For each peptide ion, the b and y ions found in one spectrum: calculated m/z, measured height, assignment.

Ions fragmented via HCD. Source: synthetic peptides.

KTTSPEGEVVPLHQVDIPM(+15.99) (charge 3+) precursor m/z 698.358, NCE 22
166.05 | 0.05 [y1]
263.11 | 1.00 [y2]
331.20 | 0.01 [b3]
376.19 | 0.02 [y3]
415.70 | 0.01 [b8++]
418.23 | 0.01 [b4]
465.23 | 0.02 [b9++]
491.22 | 0.01 [y4]
514.77 | 0.01 [b10++]
533.27 | 0.01 [y9++]
644.33 | 0.01 [b6]
688.36 | 0.02 [b13++]
752.39 | 0.05 [b14++]
801.93 | 0.05 [b15++]
830.39 | 0.02 [b8]
838.42 | 0.01 [y15++]
859.44 | 0.45 [b16++]
915.98 | 0.88 [b17++]
929.46 | 0.05 [b9]
964.51 | 0.01 [b18++]
1028.53 | 0.05 [b10]
1065.54 | 0.04 [y9]
1164.61 | 0.01 [y10]
1238.66 | 0.01 [b12]
1375.72 | 0.01 [b13]

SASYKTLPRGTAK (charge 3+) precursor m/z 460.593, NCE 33
147.11 | 0.36 [y1]
159.08 | 0.95 [b2]
218.15 | 0.06 [y2]
246.11 | 0.29 [b3]
315.19 | 0.10 [y6++]
319.20 | 0.01 [y3]
371.73 | 0.10 [y7++]
376.22 | 0.04 [y4]
409.17 | 0.02 [b4]
422.26 | 0.43 [y8++]
486.30 | 0.99 [y9++]
502.78 | 0.06 [b9++]
531.29 | 0.01 [b10++]
532.32 | 0.03 [y5]
537.27 | 0.02 [b5]
567.84 | 0.43 [y10++]
581.81 | 0.15 [b11++]
611.35 | 1.00 [y11++]
617.33 | 0.22 [b12++]
629.37 | 0.70 [y6]
638.31 | 0.06 [b6]
646.87 | 0.13 [y12++]
742.46 | 0.30 [y7]
751.40 | 0.02 [b7]
843.50 | 0.82 [y8]
971.60 | 0.15 [y9]
1004.55 | 0.02 [b9]

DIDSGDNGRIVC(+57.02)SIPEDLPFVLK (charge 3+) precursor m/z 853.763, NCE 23
147.11 | 0.03 [y1]
229.12 | 0.08 [b2]
260.20 | 0.02 [y2]
344.15 | 0.05 [b3]
431.18 | 0.03 [b4]
522.24 | 0.04 [b10++]
529.30 | 0.69 [y9++]
571.78 | 0.08 [b11++]
585.84 | 0.02 [y10++]
603.39 | 0.05 [y5]
651.79 | 0.08 [b12++]
695.31 | 0.21 [b13++]
709.37 | 0.02 [y12++]
716.47 | 0.02 [y6]
751.85 | 0.08 [b14++]
1036.55 | 0.04 [y18++]
1043.48 | 0.04 [b10]
1057.59 | 1.00 [y9]
1065.06 | 0.03 [y19++]
1108.57 | 0.05 [y20++]
1142.54 | 0.06 [b11]
1166.09 | 0.08 [y21++]
1389.61 | 0.04 [b13]
1502.69 | 0.12 [b14]

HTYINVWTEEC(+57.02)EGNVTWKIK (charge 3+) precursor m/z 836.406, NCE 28
147.11 | 0.28 [y1]
239.11 | 0.68 [b2]
260.20 | 0.28 [y2]
364.69 | 0.09 [b6++]
388.29 | 0.18 [y3]
402.18 | 0.11 [b3]
457.73 | 0.17 [b7++]
473.28 | 0.23 [y8++]
508.25 | 0.12 [b8++]
515.26 | 0.20 [b4]
574.37 | 0.22 [y4]
617.82 | 0.25 [y10++]
629.30 | 0.37 [b5]
675.42 | 0.46 [y5]
682.34 | 0.10 [y11++]
728.37 | 1.00 [b6]
746.86 | 0.08 [y12++]
797.38 | 0.29 [y13++]
888.53 | 0.10 [y7]
890.42 | 0.27 [y14++]
914.45 | 0.35 [b7]
916.90 | 0.10 [b15++]
945.55 | 0.52 [y8]
996.98 | 0.16 [y16++]
1015.50 | 0.20 [b8]
1053.52 | 0.15 [y17++]
1074.59 | 0.36 [y9]
1135.05 | 0.39 [y18++]
1144.54 | 0.16 [b9]
1185.58 | 0.44 [y19++]
1234.62 | 0.41 [y10]
1273.58 | 0.18 [b10]
1363.67 | 0.22 [y11]
1492.71 | 0.17 [y12]
1593.76 | 0.21 [y13]

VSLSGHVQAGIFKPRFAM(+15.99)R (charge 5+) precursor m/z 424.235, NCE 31
175.12 | 0.12 [y1]
187.11 | 0.19 [b2]
397.21 | 0.15 [y6++]
437.24 | 0.03 [y11+++]
461.26 | 0.08 [y7++]
534.79 | 0.29 [y8++]
558.64 | 0.33 [y14+++]
577.65 | 0.13 [y15+++]
581.30 | 0.04 [b6]
591.33 | 0.05 [y9++]
606.66 | 1.00 [y16+++]
619.84 | 0.23 [y10++]
644.35 | 0.09 [y17+++]
655.36 | 0.37 [y11++]
711.40 | 0.08 [b14++]
719.39 | 0.56 [y12++]
768.93 | 0.33 [y13++]

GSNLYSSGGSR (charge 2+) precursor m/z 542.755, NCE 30
145.06 | 0.02 [b2]
175.12 | 0.02 [y1]
259.10 | 0.24 [b3]
262.15 | 0.01 [y2]
319.17 | 0.02 [y3]
372.19 | 0.12 [b4]
376.19 | 0.10 [y4]
463.23 | 0.17 [y5]
514.24 | 0.01 [y10++]
535.25 | 0.03 [b5]
550.26 | 0.76 [y6]
622.28 | 0.01 [b6]
713.32 | 1.00 [y7]
826.41 | 0.15 [y8]
940.45 | 0.04 [y9]

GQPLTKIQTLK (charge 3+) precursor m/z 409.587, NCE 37
147.11 | 0.63 [y1]
186.09 | 1.00 [b2]
260.20 | 0.23 [y2]
283.14 | 0.01 [b3]
313.19 | 0.06 [b6++]
361.24 | 0.34 [y3]
365.74 | 0.12 [y6++]
416.27 | 0.16 [y7++]
472.81 | 0.08 [y8++]
489.30 | 0.36 [y4]
521.34 | 0.07 [y9++]
602.39 | 0.63 [y5]
730.48 | 0.27 [y6]
738.45 | 0.01 [b7]
831.53 | 0.53 [y7]
944.61 | 0.16 [y8]

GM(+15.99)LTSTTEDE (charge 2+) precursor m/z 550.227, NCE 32
148.06 | 1.00 [y1]
205.06 | 0.29 [b2]
263.09 | 0.47 [y2]
318.15 | 0.11 [b3]
392.13 | 0.04 [y3]
419.20 | 0.14 [b4]
493.18 | 0.05 [y4]

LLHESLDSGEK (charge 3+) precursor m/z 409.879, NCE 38
147.11 | 0.77 [y1]
167.09 | 0.01 [y3++]
210.61 | 0.02 [y4++]
227.18 | 0.02 [b2]
247.14 | 0.02 [b4++]
276.16 | 0.17 [y2]
290.66 | 0.04 [b5++]
333.18 | 0.46 [y3]
364.23 | 0.48 [b3]
420.21 | 1.00 [y4]
493.28 | 0.20 [b4]
501.23 | 0.14 [y9++]
535.24 | 0.59 [y5]
580.31 | 0.30 [b5]
648.32 | 0.06 [y6]
735.35 | 0.13 [y7]
864.39 | 0.11 [y8]